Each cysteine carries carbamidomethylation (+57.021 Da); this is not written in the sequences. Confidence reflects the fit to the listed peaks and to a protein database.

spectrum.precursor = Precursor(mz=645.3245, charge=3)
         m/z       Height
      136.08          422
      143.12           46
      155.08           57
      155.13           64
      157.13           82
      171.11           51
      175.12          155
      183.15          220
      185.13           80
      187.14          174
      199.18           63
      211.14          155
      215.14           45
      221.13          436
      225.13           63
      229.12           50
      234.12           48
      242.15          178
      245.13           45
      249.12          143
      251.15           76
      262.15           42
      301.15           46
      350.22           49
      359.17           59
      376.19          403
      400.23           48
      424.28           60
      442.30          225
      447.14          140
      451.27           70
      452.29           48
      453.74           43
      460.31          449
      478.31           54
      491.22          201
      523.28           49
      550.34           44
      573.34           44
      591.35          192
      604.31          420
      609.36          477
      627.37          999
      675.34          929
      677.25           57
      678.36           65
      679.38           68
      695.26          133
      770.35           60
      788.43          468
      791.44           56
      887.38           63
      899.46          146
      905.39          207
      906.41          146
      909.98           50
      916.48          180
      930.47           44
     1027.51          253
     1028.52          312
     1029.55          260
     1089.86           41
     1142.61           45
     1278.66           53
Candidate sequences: {"TFSEDDPILQIAIDNSR": "99%"}
PTMs: none | Monoisotopic mass: 1932.9429 Da | Precursor error: +4.5 ppm | Backbone bonds with an ion: 11 of 16 | Residues the ladder does not order: T1-F2, S3-D6, P7-I8
Fragment annotation:
175.12 y1
221.13 a2
245.13 y2-NH3
249.12 b2
262.15 y2
359.17 y3-NH3
376.19 y3
447.14 int SEDD
491.22 y4
604.31 y5
675.34 y6
677.25 b6-H2O
695.26 b6
788.43 y7
887.38 b8-H2O
899.46 y8-NH3
905.39 b8
916.48 y8

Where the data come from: Species: Homo sapiens. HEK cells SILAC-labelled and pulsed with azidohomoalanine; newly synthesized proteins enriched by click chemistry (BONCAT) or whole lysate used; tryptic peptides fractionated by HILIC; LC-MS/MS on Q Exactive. Sample conditions: material: cultured cells; fraction: HILIC fraction 8. The fragments were produced by HCD.